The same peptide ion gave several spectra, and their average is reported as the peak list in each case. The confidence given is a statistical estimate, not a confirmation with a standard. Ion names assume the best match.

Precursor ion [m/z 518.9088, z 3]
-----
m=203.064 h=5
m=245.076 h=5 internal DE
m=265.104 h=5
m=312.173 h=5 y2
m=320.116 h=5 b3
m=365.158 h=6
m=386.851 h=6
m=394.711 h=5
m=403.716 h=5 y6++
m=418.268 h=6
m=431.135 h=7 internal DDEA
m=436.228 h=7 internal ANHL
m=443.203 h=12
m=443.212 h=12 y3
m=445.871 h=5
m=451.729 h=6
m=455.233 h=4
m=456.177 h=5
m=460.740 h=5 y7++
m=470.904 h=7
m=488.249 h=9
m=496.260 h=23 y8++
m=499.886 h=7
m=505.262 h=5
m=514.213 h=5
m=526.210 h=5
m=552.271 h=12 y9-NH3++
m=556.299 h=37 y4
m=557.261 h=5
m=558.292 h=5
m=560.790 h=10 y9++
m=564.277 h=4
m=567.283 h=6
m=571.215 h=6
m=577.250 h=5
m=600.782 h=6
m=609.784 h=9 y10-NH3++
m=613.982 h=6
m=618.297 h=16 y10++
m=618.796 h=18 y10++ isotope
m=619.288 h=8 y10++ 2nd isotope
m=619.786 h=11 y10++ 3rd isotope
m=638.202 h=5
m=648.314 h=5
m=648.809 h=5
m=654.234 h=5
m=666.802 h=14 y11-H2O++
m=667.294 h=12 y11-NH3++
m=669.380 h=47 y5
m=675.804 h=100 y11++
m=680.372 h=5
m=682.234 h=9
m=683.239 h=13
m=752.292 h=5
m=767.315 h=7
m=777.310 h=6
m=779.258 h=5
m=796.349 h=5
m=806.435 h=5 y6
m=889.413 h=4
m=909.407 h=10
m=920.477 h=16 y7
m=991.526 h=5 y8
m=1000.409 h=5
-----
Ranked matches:
- GFDDEANHLLMHR	99%
Mods: none | Formula: C66H99N21O21S | Calculated monoisotopic mass: 1553.7045 Da | Explained intensity: 62% | Bond coverage: 10 of 12 | Residues whose order the peaks leave open: G1-F2, H12-R13

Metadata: Species sampled: Zea mays. Ion dissociation was performed by CID.